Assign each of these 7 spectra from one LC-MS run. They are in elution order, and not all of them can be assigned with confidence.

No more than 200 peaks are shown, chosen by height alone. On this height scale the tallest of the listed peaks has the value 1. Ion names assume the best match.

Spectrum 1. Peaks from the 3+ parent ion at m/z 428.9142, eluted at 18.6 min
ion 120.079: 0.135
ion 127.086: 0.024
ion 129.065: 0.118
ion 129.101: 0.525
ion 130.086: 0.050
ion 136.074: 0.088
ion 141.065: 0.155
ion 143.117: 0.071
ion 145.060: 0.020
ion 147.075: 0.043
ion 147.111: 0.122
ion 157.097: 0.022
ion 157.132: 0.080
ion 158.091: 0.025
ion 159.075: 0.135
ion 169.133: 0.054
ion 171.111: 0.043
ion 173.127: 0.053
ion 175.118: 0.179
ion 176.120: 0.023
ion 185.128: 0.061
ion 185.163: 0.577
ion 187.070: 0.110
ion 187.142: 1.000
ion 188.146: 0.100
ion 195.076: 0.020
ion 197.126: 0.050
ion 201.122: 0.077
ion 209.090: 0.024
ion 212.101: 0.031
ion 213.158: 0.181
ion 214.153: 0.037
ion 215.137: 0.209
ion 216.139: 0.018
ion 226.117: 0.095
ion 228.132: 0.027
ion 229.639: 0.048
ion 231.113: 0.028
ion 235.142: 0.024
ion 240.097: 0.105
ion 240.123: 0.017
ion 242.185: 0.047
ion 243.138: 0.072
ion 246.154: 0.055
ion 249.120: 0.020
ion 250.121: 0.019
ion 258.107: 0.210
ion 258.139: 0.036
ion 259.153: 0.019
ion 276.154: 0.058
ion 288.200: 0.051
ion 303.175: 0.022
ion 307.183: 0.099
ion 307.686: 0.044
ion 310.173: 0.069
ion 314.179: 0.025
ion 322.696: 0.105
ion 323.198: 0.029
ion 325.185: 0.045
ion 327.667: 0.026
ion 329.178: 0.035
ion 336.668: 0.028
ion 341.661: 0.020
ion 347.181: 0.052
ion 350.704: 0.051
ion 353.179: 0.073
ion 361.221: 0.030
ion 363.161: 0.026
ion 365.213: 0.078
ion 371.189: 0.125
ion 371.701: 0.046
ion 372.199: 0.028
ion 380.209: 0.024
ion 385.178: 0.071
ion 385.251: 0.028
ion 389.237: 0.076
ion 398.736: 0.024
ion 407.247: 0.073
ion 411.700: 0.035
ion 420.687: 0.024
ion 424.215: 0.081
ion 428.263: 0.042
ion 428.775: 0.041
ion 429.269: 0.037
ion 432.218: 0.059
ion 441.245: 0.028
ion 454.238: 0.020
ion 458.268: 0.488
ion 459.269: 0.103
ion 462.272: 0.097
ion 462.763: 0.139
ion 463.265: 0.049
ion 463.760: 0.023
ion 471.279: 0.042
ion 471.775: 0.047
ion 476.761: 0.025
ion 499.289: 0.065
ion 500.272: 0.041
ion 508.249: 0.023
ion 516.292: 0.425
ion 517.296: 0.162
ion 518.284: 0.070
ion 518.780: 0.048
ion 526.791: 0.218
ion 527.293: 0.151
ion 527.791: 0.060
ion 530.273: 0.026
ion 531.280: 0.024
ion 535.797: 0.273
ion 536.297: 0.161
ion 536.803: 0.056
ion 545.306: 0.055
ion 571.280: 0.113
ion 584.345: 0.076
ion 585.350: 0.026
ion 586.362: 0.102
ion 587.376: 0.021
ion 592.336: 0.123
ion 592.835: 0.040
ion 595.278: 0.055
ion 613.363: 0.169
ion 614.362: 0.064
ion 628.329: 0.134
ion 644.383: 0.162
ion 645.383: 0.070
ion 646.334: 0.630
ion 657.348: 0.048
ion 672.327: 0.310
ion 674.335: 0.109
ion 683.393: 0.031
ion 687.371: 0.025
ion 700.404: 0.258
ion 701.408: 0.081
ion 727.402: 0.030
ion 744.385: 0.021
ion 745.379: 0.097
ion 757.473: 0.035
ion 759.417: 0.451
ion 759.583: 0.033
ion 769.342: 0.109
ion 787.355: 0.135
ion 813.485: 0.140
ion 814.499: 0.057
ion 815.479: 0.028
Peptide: no confident match
Precursor neutral mass: 1283.721 Da

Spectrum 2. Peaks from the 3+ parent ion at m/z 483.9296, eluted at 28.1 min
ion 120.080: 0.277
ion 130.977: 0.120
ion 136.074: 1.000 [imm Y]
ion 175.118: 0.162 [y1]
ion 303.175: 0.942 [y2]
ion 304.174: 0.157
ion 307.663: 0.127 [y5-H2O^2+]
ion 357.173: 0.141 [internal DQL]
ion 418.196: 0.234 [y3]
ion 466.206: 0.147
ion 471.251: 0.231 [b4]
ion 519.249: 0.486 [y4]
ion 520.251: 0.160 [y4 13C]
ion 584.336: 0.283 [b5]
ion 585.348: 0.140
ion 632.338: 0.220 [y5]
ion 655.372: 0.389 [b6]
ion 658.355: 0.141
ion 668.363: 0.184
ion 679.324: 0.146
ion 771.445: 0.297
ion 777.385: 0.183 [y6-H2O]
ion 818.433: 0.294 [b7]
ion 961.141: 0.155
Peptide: KVDQLAYLTN[Deamidated]QR (0.98)
Mods: deamidation on N10
Mass error: +3.2 ppm
Share of listed intensity explained: 73%
Precursor neutral mass: 1448.767 Da

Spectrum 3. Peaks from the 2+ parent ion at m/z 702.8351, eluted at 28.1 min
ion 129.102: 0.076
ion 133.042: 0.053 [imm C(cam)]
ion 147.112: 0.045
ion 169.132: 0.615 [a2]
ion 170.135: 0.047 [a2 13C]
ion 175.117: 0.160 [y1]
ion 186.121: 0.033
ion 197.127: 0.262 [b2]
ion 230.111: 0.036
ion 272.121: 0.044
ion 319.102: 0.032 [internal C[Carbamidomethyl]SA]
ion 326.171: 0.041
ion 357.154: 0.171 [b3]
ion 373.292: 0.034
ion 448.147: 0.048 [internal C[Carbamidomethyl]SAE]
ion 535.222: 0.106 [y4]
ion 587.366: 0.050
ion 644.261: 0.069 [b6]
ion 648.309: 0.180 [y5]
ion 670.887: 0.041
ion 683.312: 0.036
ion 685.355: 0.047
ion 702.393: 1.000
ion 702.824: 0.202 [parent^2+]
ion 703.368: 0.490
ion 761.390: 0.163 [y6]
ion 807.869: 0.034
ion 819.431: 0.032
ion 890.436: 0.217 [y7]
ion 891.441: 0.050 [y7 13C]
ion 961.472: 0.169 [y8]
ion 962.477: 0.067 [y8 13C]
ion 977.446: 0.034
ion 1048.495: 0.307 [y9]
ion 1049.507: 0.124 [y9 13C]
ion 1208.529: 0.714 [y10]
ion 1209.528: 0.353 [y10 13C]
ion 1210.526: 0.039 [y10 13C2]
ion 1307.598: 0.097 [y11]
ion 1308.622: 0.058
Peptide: PVC[Carbamidomethyl]SAEIIC[Carbamidomethyl]AER (0.99)
Mods: carbamidomethylation on C3 and carbamidomethylation on C9
Mass error: +1.4 ppm
Share of listed intensity explained: 67%
Precursor neutral mass: 1403.656 Da

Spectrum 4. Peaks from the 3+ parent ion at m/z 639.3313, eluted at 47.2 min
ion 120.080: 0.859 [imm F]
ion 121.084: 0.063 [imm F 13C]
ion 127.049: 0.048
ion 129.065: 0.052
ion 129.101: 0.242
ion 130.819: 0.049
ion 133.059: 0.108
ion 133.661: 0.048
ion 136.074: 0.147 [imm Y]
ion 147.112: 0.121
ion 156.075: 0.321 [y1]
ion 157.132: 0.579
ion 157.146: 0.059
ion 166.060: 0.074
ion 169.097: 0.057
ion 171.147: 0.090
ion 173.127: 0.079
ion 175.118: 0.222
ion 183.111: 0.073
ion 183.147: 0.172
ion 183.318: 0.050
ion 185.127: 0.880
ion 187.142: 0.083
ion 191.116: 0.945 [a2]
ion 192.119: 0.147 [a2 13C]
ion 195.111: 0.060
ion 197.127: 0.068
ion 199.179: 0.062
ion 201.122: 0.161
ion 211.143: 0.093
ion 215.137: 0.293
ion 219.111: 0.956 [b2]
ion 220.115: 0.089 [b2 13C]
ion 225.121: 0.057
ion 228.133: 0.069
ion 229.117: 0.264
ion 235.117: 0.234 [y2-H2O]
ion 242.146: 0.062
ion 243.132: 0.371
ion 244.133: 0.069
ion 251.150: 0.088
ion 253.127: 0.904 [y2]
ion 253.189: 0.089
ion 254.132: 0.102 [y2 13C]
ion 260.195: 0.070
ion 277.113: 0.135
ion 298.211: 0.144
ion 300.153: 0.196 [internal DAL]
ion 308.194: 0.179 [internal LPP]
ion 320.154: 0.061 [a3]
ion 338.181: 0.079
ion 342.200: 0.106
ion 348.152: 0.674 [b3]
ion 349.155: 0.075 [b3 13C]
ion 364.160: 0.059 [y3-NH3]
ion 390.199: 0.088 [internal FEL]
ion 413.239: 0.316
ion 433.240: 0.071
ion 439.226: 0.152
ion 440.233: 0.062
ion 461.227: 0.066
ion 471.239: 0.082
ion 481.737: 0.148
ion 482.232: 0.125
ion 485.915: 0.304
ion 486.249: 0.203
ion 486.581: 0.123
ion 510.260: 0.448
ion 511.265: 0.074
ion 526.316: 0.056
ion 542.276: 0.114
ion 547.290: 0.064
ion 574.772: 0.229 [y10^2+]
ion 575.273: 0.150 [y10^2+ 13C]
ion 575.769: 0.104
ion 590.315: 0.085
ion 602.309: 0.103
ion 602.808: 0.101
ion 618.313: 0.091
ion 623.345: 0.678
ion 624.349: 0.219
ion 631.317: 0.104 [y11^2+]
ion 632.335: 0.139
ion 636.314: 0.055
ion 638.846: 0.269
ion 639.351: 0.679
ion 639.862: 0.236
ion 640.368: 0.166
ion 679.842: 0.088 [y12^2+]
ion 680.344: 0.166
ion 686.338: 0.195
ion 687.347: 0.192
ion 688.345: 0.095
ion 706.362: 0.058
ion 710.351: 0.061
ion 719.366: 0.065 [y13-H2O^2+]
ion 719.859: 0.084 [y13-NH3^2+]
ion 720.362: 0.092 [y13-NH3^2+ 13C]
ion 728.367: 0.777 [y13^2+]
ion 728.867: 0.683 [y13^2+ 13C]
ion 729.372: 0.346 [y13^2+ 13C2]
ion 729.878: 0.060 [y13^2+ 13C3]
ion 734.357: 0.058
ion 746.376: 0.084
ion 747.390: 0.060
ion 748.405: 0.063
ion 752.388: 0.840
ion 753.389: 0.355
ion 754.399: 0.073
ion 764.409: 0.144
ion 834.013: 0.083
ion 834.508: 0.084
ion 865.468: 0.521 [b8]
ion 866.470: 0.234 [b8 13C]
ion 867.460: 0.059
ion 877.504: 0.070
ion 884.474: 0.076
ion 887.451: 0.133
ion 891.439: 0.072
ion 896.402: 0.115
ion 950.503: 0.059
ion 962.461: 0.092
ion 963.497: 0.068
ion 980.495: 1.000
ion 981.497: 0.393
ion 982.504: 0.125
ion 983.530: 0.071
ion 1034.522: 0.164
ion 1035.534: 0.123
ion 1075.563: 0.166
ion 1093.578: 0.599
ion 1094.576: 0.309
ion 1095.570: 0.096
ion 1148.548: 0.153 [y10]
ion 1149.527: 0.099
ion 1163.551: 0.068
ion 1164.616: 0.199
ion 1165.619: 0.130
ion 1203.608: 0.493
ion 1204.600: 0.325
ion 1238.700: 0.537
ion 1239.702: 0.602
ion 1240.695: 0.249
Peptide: AFELPPLPYAHDALQPH (0.99)
Mods: none
Mass error: +4.8 ppm
Share of listed intensity explained: 33%
Precursor neutral mass: 1914.972 Da
Cleavage: one end was not made by the enzyme

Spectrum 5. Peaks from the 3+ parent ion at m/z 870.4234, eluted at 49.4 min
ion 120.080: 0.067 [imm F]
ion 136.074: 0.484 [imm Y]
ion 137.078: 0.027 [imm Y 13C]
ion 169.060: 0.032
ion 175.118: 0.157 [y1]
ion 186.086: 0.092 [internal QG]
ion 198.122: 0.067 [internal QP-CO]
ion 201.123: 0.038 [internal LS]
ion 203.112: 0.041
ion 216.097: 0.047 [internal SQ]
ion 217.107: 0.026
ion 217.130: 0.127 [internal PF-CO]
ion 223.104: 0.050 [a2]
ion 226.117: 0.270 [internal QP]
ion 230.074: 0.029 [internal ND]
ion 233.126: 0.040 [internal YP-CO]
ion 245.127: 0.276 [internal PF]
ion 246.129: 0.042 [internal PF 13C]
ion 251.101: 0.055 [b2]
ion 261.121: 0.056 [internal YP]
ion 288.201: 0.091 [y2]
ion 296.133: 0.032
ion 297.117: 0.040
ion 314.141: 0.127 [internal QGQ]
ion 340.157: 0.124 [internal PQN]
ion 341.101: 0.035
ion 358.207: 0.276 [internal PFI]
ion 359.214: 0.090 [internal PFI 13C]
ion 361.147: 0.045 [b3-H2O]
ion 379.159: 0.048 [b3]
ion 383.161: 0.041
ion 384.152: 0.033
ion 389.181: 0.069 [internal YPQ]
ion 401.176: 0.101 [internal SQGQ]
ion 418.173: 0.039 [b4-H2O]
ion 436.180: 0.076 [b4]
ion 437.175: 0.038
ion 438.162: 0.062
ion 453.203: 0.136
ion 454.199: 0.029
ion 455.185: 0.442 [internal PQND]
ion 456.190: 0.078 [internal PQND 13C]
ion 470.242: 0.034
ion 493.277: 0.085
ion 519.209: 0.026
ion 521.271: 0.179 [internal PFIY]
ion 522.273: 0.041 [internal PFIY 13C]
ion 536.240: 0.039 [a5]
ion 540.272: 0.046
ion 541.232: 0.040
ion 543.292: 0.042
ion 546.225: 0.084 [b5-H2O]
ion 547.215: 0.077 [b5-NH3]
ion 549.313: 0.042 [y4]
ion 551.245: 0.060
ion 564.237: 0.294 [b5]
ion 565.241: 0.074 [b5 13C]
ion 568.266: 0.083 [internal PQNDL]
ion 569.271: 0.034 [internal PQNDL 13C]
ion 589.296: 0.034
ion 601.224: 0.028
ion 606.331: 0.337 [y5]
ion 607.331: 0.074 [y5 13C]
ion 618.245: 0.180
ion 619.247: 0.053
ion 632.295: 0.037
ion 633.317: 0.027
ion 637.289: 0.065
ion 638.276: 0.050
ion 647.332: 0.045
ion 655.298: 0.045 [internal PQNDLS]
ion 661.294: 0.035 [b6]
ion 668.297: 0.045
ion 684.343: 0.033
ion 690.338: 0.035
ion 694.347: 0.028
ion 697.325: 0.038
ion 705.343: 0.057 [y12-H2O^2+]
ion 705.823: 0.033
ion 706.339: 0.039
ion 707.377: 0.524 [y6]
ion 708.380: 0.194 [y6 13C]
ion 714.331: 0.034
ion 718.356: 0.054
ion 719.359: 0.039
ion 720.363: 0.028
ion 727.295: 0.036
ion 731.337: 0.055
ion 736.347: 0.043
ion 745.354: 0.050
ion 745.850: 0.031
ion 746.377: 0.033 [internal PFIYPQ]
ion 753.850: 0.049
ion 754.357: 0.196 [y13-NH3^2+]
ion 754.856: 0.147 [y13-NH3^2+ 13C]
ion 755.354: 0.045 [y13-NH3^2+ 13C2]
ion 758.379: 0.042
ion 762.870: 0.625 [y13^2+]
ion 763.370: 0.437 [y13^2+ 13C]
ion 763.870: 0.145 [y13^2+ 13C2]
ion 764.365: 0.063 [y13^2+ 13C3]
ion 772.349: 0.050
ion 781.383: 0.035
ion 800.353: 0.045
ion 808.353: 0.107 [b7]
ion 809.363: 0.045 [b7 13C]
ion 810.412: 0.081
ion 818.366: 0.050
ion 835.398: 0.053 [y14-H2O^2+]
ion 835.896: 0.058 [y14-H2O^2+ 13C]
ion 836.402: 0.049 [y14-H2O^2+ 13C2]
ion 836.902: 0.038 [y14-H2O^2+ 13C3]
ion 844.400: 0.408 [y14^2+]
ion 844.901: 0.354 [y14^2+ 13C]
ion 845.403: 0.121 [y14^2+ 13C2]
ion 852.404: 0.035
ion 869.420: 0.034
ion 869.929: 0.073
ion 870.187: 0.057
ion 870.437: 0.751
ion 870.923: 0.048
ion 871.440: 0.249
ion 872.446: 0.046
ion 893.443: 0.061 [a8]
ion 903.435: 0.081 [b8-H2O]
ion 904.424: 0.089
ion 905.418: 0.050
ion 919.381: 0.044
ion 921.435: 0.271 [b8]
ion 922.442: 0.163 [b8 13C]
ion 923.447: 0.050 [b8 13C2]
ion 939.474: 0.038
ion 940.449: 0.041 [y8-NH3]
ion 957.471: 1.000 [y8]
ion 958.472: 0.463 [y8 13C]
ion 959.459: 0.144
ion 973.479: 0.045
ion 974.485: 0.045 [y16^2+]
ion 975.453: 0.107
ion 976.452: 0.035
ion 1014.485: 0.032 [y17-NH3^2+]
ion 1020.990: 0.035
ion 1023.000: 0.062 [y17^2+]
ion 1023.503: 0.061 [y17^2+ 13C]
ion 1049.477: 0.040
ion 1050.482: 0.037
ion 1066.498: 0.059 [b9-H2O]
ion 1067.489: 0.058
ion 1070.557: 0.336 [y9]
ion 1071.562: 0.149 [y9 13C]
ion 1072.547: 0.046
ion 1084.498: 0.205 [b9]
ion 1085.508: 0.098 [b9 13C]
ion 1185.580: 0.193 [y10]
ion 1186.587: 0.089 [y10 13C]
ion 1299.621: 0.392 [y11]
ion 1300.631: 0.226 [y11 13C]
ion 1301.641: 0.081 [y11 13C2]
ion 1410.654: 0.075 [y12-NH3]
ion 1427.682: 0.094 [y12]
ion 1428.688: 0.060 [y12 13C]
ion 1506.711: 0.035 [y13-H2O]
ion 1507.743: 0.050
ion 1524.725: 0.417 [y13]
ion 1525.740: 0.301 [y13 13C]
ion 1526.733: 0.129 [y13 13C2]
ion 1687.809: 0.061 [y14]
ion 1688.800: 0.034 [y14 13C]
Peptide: YSQGQPFIYPQNDLSYTGNFLR at M+1 (0.99)
Mods: none
Share of listed intensity explained: 76%
Precursor neutral mass: 2608.248 Da (M+1 peak)

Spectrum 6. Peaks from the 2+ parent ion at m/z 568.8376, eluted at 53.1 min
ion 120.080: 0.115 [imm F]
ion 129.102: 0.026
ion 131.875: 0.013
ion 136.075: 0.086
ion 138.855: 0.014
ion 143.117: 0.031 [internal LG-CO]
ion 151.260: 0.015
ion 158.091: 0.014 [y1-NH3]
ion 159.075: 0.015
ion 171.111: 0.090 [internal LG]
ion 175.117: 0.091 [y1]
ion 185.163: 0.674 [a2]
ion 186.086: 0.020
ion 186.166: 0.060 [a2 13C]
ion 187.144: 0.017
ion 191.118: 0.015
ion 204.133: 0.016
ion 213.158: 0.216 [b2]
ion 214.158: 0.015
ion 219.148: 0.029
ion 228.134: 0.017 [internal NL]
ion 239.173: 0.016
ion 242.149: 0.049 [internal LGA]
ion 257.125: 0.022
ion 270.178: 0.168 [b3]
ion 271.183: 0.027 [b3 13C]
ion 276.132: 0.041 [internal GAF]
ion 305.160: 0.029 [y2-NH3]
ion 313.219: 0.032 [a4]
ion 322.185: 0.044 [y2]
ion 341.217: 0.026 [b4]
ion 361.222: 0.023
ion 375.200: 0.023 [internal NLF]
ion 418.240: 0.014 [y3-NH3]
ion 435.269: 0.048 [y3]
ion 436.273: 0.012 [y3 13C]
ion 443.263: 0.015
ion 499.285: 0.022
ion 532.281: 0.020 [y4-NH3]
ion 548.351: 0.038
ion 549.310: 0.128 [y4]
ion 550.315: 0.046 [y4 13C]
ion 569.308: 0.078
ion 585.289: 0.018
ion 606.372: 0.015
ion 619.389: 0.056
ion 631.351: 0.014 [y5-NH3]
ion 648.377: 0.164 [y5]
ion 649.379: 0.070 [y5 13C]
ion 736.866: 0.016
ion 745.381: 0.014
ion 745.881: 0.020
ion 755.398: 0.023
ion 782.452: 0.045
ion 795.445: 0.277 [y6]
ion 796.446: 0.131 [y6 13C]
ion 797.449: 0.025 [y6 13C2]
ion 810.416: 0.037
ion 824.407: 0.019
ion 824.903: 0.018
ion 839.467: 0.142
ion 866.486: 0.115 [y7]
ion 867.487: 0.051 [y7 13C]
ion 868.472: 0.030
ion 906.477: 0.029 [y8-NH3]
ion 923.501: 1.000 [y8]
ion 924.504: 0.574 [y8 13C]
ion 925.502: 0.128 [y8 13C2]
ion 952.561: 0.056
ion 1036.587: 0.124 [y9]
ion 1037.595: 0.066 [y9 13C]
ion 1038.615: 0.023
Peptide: VLGAFVNLFR at M+1 (0.99)
Mods: none
Share of listed intensity explained: 82%
Precursor neutral mass: 1135.661 Da (M+1 peak)

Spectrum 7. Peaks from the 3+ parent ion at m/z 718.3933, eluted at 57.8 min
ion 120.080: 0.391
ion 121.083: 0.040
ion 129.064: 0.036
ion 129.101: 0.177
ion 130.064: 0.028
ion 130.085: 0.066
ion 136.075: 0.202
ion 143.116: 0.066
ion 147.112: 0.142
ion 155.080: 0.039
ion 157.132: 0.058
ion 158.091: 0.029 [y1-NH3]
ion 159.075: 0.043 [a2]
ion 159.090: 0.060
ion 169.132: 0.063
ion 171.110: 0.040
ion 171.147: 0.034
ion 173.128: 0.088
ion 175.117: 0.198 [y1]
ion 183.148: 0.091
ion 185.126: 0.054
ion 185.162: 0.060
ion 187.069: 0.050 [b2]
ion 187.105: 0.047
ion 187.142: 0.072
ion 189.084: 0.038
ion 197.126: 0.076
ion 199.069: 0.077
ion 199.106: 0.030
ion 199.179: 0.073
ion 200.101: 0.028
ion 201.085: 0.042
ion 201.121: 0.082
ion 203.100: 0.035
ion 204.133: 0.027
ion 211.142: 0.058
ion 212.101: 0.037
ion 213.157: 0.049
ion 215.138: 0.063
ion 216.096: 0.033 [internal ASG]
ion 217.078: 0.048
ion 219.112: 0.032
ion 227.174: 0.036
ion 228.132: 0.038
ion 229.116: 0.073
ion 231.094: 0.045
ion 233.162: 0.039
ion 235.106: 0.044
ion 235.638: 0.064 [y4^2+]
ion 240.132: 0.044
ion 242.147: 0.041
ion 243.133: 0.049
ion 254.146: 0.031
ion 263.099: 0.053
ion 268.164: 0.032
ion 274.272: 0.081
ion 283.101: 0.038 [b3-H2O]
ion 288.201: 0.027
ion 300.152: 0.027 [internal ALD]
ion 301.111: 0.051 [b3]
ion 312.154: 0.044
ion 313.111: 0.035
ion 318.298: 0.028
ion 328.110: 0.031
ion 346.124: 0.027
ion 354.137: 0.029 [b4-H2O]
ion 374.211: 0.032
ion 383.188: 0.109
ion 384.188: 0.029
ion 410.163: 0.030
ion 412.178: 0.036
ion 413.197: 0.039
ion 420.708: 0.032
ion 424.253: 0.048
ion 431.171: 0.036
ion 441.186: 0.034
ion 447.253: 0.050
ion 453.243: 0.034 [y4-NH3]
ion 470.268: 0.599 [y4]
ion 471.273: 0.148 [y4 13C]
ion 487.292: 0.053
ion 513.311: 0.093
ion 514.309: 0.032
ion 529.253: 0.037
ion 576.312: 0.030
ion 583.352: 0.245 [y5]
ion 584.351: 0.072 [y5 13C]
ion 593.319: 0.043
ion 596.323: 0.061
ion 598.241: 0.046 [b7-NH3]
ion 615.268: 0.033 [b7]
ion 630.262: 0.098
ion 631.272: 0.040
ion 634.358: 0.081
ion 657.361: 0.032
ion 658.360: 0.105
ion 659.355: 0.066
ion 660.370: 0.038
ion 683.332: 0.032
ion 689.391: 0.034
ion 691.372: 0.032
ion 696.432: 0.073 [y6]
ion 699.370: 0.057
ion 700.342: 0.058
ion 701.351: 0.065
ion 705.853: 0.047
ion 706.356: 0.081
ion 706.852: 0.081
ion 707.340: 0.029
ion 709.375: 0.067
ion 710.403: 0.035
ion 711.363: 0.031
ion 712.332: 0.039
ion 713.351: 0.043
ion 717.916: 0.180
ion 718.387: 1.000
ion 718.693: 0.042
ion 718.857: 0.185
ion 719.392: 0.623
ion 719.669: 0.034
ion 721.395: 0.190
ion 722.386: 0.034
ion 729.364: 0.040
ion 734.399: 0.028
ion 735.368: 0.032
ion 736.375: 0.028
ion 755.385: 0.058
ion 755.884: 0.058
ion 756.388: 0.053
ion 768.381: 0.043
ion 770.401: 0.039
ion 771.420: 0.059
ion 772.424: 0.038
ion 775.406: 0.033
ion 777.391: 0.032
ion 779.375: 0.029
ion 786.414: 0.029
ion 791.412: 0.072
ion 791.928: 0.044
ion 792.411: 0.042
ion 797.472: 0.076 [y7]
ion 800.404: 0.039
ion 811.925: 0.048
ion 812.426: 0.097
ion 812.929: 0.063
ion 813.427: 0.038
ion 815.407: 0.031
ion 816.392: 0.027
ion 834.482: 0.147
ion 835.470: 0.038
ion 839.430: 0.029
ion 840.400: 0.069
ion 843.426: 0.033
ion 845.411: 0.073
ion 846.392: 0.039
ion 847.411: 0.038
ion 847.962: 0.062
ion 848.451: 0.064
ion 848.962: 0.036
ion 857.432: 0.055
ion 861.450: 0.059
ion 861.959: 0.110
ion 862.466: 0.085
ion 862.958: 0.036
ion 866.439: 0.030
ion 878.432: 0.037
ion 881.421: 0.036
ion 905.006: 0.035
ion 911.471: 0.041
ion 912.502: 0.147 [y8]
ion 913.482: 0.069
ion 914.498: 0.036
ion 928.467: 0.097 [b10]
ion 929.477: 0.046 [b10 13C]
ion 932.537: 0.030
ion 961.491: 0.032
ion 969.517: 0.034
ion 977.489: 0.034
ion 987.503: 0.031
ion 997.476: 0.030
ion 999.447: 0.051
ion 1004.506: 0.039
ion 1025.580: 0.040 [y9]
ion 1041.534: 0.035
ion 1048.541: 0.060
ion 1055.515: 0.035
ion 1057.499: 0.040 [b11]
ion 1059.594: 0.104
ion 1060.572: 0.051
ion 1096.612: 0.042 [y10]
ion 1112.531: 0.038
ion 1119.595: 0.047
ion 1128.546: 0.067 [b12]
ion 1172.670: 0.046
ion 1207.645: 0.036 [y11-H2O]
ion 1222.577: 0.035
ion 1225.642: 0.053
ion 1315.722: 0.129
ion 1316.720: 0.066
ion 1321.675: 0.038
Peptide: EGNASGVSLLEALDTILPPTR (0.90)
Mods: none
Mass error: +9.5 ppm
Share of listed intensity explained: 18%
Protein: Elongation factor 1-alpha 2 (EEF1A2, Q05639)
Precursor neutral mass: 2152.158 Da

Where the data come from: The proteins underwent trypsin digestion. These are HCD spectra acquired on Orbitrap Exploris 480.